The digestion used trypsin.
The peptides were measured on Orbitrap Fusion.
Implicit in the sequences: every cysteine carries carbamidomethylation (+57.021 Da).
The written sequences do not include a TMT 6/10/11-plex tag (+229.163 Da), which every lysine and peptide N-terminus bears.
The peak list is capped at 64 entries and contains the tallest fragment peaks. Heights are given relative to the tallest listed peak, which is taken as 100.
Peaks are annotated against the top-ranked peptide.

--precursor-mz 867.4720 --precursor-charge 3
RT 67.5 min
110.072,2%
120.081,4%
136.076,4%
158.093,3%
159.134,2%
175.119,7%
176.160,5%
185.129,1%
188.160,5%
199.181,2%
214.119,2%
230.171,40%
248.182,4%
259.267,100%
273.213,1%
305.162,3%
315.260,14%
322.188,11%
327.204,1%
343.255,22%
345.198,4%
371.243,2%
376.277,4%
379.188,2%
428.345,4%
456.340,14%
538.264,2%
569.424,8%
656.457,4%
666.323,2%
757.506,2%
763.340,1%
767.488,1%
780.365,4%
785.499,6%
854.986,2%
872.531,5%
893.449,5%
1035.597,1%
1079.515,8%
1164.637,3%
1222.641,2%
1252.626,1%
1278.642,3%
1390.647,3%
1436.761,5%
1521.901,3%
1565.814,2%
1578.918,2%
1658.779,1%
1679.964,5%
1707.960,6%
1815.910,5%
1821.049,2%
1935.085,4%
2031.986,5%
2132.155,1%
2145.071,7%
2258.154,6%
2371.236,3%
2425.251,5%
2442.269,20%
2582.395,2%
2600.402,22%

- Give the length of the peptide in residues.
  Peptide length = 18 residues.

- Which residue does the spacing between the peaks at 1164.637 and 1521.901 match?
  The distance between the peaks is 357.264, which fits the residue mass of lysine (K) with a TMT 6/10/11-plex tag, 357.258.

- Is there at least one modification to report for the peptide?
  The answer is no.

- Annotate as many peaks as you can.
  y1 175.12 | y2 322.19 | y4 538.26 | y5 666.32 | y6 780.37 | y7 893.45 | y9 1079.52 | y10 1436.76 | y11 1565.81 | y13 1815.91 | y15 2031.99 | y16 2145.07 | y17 2258.15 | b1 343.26 | b2 456.34 | b3 569.42 | b4 656.46 | b5 785.50 | b6 872.53 | b7 1035.60 | b8 1164.64 | b9 1521.90 | b10 1578.92 | b11 1707.96 | b12 1821.05 | b13 1935.09 | y1-NH3 158.09 | y2-NH3 305.16 | y6-NH3 763.34 | b5-H2O 767.49 | b15-H2O 2132.16 | a1 315.26 | a2 428.35 | a5 757.51 | a11 1679.96 | precursor 2600.40 | Imm-F 120.08 | Imm-Y 136.08 | tag ion 230.17

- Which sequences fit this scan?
  1. LILSESYEKGEINQSEFR [99%]

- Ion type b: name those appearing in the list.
  b1, b2, b3, b4, b5, b6, b7, b8, b9, b10, b11, b12 and b13.

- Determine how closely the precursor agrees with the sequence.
  That is an error of +1.6 ppm, since the calculated m/z is 867.4706.

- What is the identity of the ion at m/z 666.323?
  The signal at m/z 666.323 corresponds to y5, namely the last 5 residues (QSEFR), charge 1+.

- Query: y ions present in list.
  y1, y2, y4, y5, y6, y7, y9, y10, y11, y13, y15, y16 and y17.